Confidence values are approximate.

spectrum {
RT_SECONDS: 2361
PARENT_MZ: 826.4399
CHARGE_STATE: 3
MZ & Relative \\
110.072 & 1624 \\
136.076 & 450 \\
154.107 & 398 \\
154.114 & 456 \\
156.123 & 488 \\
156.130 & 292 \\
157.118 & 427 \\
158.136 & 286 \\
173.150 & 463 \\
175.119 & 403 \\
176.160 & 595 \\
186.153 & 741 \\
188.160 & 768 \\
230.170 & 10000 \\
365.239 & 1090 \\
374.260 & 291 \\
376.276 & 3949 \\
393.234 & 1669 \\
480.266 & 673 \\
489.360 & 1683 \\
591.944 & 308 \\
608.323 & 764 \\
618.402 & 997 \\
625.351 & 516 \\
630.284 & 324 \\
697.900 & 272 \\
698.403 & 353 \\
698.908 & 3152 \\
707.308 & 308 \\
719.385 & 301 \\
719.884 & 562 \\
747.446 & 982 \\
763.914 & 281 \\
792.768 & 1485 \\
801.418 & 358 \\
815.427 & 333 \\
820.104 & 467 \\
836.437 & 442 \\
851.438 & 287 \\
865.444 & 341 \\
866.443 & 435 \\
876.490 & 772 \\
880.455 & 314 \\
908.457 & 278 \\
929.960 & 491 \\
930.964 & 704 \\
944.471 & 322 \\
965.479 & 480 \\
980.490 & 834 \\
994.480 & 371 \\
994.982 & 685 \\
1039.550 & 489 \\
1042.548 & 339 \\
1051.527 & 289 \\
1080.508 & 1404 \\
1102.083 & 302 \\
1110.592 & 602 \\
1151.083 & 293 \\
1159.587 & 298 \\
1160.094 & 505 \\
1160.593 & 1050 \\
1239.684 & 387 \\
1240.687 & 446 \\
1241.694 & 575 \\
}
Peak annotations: 376.276 (y1), 489.360 (y2), 618.402 (y3), 747.446 (y4), 876.490 (y5), 1039.550 (y6), 698.908 (y7++), 393.234 (b1), 480.266 (b2), 719.884 (b7++), 801.418 (b8++), 994.982 (b11++), 1051.527 (b12++), 365.239 (a1), 136.076 (imm Y), 230.170 (intact tag)
Proposed sequence: [TMT6plex]-YSEK[Succinyl]EDK[TMT6plex]YEEEIK[TMT6plex] (75%)

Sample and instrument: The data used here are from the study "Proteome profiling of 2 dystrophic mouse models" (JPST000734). Taxon: Mus musculus. The sample: strain: C57BL/6 background; material: tibialis anterior muscle; health: mixed: healthy and Duchenne muscular dystrophy models; time: 16 weeks of age; multiplexed genotypes: wild type, mdx, mdx52 (3 mice each); fraction: IEF fraction 30. Protease used: trypsin. Instrument and fragmentation method: Q Exactive, HCD.